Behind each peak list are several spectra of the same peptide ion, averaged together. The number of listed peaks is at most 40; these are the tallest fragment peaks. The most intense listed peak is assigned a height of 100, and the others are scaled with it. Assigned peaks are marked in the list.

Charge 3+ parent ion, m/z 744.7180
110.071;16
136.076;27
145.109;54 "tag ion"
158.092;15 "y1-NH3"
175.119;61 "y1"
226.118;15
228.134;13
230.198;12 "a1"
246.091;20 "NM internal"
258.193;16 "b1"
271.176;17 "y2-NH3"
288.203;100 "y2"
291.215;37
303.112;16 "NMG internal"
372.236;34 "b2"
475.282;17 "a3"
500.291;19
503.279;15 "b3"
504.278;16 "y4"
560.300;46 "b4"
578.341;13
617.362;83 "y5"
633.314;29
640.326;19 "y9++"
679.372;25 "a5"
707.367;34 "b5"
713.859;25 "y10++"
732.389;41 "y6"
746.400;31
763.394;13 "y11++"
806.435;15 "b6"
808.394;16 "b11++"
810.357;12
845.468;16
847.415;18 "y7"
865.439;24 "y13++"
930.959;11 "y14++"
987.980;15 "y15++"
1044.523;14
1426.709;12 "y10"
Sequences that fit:
  [+144.1021]-LNMGFVFC[+57.0215]K[+144.1021]DDLSEIR: 0.99
PTMs: an iTRAQ 4-plex tag on the N-terminus, carbamidomethylation on C8 and an iTRAQ 4-plex tag on K9 | Molecular formula: C93[13C]6H158N24[15N]2O28S2 | Intensity explained: 77% | Order taken from the database: C8-K9, S13-E14

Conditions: organism=Plasmodium falciparum. Peptide fragmentation: HCD.